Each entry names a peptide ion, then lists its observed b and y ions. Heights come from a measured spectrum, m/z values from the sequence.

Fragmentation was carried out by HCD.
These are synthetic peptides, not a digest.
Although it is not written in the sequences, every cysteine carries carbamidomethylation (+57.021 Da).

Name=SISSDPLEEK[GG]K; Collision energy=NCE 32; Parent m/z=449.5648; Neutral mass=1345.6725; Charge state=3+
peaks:
• mass=147.113 | RelativeIntensity=8 | label=y1
• mass=201.123 | RelativeIntensity=43 | label=b2
• mass=288.155 | RelativeIntensity=7 | label=b3
• mass=380.714 | RelativeIntensity=1 | label=y5^2
• mass=389.251 | RelativeIntensity=51 | label=y2
• mass=429.240 | RelativeIntensity=98 | label=y6^2
• mass=486.753 | RelativeIntensity=12 | label=y7^2
• mass=490.214 | RelativeIntensity=18 | label=b5
• mass=518.293 | RelativeIntensity=37 | label=y3
• mass=573.786 | RelativeIntensity=2 | label=y9^2
• mass=587.267 | RelativeIntensity=8 | label=b6
• mass=630.328 | RelativeIntensity=10 | label=y10^2
• mass=647.336 | RelativeIntensity=100 | label=y4
• mass=700.351 | RelativeIntensity=3 | label=b7
• mass=760.420 | RelativeIntensity=45 | label=y5
• mass=857.473 | RelativeIntensity=95 | label=y6
• mass=972.500 | RelativeIntensity=17 | label=y7
• mass=1059.532 | RelativeIntensity=1 | label=y8

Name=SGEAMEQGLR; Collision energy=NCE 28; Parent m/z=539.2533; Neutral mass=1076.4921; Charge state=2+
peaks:
• mass=145.061 | RelativeIntensity=30 | label=b2
• mass=175.119 | RelativeIntensity=17 | label=y1
• mass=274.103 | RelativeIntensity=55 | label=b3
• mass=288.203 | RelativeIntensity=5 | label=y2
• mass=345.140 | RelativeIntensity=35 | label=b4
• mass=345.224 | RelativeIntensity=29 | label=y3
• mass=367.187 | RelativeIntensity=6 | label=y6^2
• mass=402.705 | RelativeIntensity=6 | label=y7^2
• mass=467.227 | RelativeIntensity=4 | label=y8^2
• mass=473.283 | RelativeIntensity=32 | label=y4
• mass=476.181 | RelativeIntensity=11 | label=b5
• mass=495.737 | RelativeIntensity=4 | label=y9^2
• mass=602.326 | RelativeIntensity=79 | label=y5
• mass=605.224 | RelativeIntensity=3 | label=b6
• mass=733.366 | RelativeIntensity=95 | label=y6
• mass=804.403 | RelativeIntensity=100 | label=y7
• mass=903.388 | RelativeIntensity=3 | label=b9
• mass=933.446 | RelativeIntensity=13 | label=y8
• mass=990.467 | RelativeIntensity=3 | label=y9

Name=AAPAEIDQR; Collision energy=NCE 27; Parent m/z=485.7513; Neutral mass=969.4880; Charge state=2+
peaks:
• mass=143.081 | RelativeIntensity=3 | label=b2
• mass=303.178 | RelativeIntensity=13 | label=y2
• mass=414.714 | RelativeIntensity=100 | label=y7^2
• mass=418.204 | RelativeIntensity=2 | label=y3
• mass=450.233 | RelativeIntensity=2 | label=y8^2
• mass=531.289 | RelativeIntensity=3 | label=y4
• mass=660.331 | RelativeIntensity=6 | label=y5
• mass=731.368 | RelativeIntensity=5 | label=y6
• mass=828.421 | RelativeIntensity=5 | label=y7

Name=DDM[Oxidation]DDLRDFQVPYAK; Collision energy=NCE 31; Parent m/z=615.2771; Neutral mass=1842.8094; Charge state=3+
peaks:
• mass=147.113 | RelativeIntensity=35 | label=y1
• mass=218.150 | RelativeIntensity=27 | label=y2
• mass=231.061 | RelativeIntensity=19 | label=b2
• mass=239.637 | RelativeIntensity=7 | label=y4^2
• mass=378.097 | RelativeIntensity=18 | label=b3
• mass=381.213 | RelativeIntensity=8 | label=y3
• mass=478.266 | RelativeIntensity=100 | label=y4
• mass=493.124 | RelativeIntensity=4 | label=b4
• mass=562.298 | RelativeIntensity=14 | label=y9^2
• mass=577.334 | RelativeIntensity=21 | label=y5
• mass=618.840 | RelativeIntensity=66 | label=y10^2
• mass=634.248 | RelativeIntensity=6 | label=b10^2
• mass=676.354 | RelativeIntensity=30 | label=y11^2
• mass=705.393 | RelativeIntensity=10 | label=y6
• mass=733.867 | RelativeIntensity=66 | label=y12^2
• mass=807.385 | RelativeIntensity=34 | label=y13^2
• mass=852.461 | RelativeIntensity=7 | label=y7
• mass=1139.431 | RelativeIntensity=4 | label=b9
• mass=1267.490 | RelativeIntensity=4 | label=b10

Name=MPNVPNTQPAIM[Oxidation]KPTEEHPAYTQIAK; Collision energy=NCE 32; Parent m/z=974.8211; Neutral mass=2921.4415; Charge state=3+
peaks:
• mass=147.113 | RelativeIntensity=12 | label=y1
• mass=218.150 | RelativeIntensity=11 | label=y2
• mass=229.101 | RelativeIntensity=27 | label=b2
• mass=331.234 | RelativeIntensity=5 | label=y3
• mass=343.143 | RelativeIntensity=100 | label=b3
• mass=442.212 | RelativeIntensity=61 | label=b4
• mass=446.250 | RelativeIntensity=2 | label=y8^2
• mass=459.293 | RelativeIntensity=5 | label=y4
• mass=560.340 | RelativeIntensity=10 | label=y5
• mass=653.308 | RelativeIntensity=2 | label=b6
• mass=723.404 | RelativeIntensity=11 | label=y6
• mass=742.873 | RelativeIntensity=7 | label=y13^2
• mass=754.355 | RelativeIntensity=2 | label=b7
• mass=794.441 | RelativeIntensity=5 | label=y7
• mass=806.920 | RelativeIntensity=4 | label=y14^2
• mass=880.438 | RelativeIntensity=5 | label=y15^2
• mass=882.414 | RelativeIntensity=11 | label=b8
• mass=883.434 | RelativeIntensity=6 | label=b16^2
• mass=891.493 | RelativeIntensity=50 | label=y8
• mass=936.980 | RelativeIntensity=2 | label=y16^2
• mass=1021.025 | RelativeIntensity=19 | label=y18^2
• mass=1028.552 | RelativeIntensity=11 | label=y9
• mass=1050.504 | RelativeIntensity=3 | label=b10
• mass=1100.530 | RelativeIntensity=4 | label=b20^2
• mass=1135.578 | RelativeIntensity=3 | label=y20^2
• mass=1157.595 | RelativeIntensity=5 | label=y10
• mass=1163.588 | RelativeIntensity=2 | label=b11
• mass=1241.126 | RelativeIntensity=22 | label=y22^2
• mass=1387.685 | RelativeIntensity=3 | label=y12
• mass=1484.738 | RelativeIntensity=31 | label=y13
• mass=1612.833 | RelativeIntensity=6 | label=y14
• mass=1759.868 | RelativeIntensity=4 | label=y15

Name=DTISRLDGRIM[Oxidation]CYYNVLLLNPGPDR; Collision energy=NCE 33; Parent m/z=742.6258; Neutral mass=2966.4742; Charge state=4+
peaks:
• mass=175.119 | RelativeIntensity=32 | label=y1
• mass=217.082 | RelativeIntensity=4 | label=b2
• mass=271.140 | RelativeIntensity=25 | label=y5^2
• mass=328.162 | RelativeIntensity=4 | label=y6^2
• mass=330.166 | RelativeIntensity=2 | label=b3
• mass=387.199 | RelativeIntensity=7 | label=y3
• mass=444.220 | RelativeIntensity=13 | label=y4
• mass=541.273 | RelativeIntensity=100 | label=y5
• mass=625.622 | RelativeIntensity=3 | label=b15^3
• mass=637.830 | RelativeIntensity=3 | label=b11^2
• mass=655.316 | RelativeIntensity=45 | label=y6
• mass=658.645 | RelativeIntensity=10 | label=b16^3
• mass=717.845 | RelativeIntensity=5 | label=b12^2
• mass=768.400 | RelativeIntensity=30 | label=y7
• mass=799.377 | RelativeIntensity=16 | label=b13^2
• mass=801.410 | RelativeIntensity=10 | label=b7
• mass=880.908 | RelativeIntensity=14 | label=b14^2
• mass=881.484 | RelativeIntensity=30 | label=y8
• mass=937.930 | RelativeIntensity=52 | label=b15^2
• mass=987.464 | RelativeIntensity=46 | label=b16^2
• mass=994.568 | RelativeIntensity=8 | label=y9
• mass=1044.006 | RelativeIntensity=33 | label=b17^2
• mass=1100.548 | RelativeIntensity=15 | label=b18^2

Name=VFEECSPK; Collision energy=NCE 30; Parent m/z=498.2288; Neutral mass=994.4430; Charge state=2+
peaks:
• mass=147.113 | RelativeIntensity=5 | label=y1
• mass=244.166 | RelativeIntensity=17 | label=y2
• mass=247.144 | RelativeIntensity=20 | label=b2
• mass=331.198 | RelativeIntensity=8 | label=y3
• mass=376.187 | RelativeIntensity=2 | label=b3
• mass=448.695 | RelativeIntensity=9 | label=y7^2
• mass=491.228 | RelativeIntensity=12 | label=y4
• mass=620.271 | RelativeIntensity=24 | label=y5
• mass=749.313 | RelativeIntensity=100 | label=y6
• mass=896.382 | RelativeIntensity=49 | label=y7

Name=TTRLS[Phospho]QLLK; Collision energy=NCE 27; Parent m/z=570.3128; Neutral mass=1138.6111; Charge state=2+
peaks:
• mass=147.113 | RelativeIntensity=100 | label=y1
• mass=203.103 | RelativeIntensity=4 | label=b2
• mass=260.197 | RelativeIntensity=60 | label=y2
• mass=359.204 | RelativeIntensity=16 | label=b3
• mass=373.281 | RelativeIntensity=12 | label=y3
• mass=440.718 | RelativeIntensity=7 | label=b7^2
• mass=469.265 | RelativeIntensity=11 | label=y7^2
• mass=472.288 | RelativeIntensity=19 | label=b4
• mass=501.340 | RelativeIntensity=20 | label=y4
• mass=519.789 | RelativeIntensity=6 | label=y8^2
• mass=639.286 | RelativeIntensity=5 | label=b5
• mass=668.338 | RelativeIntensity=13 | label=y5
• mass=767.345 | RelativeIntensity=11 | label=b6
• mass=781.422 | RelativeIntensity=2 | label=y6
• mass=880.429 | RelativeIntensity=62 | label=b7
• mass=937.523 | RelativeIntensity=3 | label=y7
• mass=993.513 | RelativeIntensity=69 | label=b8